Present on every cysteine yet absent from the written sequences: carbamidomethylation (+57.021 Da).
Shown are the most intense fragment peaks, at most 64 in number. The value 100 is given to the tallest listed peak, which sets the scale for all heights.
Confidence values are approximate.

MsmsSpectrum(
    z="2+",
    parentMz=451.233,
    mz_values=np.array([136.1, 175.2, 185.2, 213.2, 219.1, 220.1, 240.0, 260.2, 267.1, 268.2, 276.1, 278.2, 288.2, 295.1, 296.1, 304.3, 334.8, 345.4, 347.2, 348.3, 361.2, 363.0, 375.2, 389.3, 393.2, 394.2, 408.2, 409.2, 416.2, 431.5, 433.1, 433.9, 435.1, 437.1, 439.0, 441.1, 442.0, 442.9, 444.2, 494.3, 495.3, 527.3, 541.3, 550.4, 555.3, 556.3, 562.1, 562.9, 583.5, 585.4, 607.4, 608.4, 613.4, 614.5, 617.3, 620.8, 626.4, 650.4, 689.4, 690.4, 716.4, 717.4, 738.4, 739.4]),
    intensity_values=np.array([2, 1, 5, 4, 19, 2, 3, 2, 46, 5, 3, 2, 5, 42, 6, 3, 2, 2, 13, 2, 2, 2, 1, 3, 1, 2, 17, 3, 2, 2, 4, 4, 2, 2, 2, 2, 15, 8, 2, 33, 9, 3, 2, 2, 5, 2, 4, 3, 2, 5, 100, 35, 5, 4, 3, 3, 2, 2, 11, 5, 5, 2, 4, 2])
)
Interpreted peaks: 276.1 is y2 | 347.2 is y3 | 494.3 is y4 | 607.4 is y5 | 738.4 is y6 | 295.1 is b2 | 408.2 is b3 | 555.3 is b4 | 626.4 is b5 | 267.1 is a2 | 527.3 is a4 | 442.0 is precursor-H2O^2 | 409.2 is b3 isotope | 495.3 is y4 isotope | 556.3 is b4 isotope | 608.4 is y5 isotope | 739.4 is y6 isotope
Best candidate: YMLFATR, 99%
Modifications: none; Calculated monoisotopic mass: 900.4528 Da; Share of listed intensity explained: 67%; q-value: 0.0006

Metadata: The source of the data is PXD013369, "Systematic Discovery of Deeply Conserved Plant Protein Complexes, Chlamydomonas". Taxonomy: Chlamydomonas reinhardtii. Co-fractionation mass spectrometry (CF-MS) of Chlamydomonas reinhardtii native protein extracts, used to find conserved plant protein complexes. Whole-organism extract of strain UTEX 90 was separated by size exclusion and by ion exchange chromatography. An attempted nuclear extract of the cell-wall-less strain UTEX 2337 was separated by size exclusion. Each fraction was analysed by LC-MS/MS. Proteins were subjected to digestion with trypsin. The fragment scans are low resolution (about ±0.5 m/z).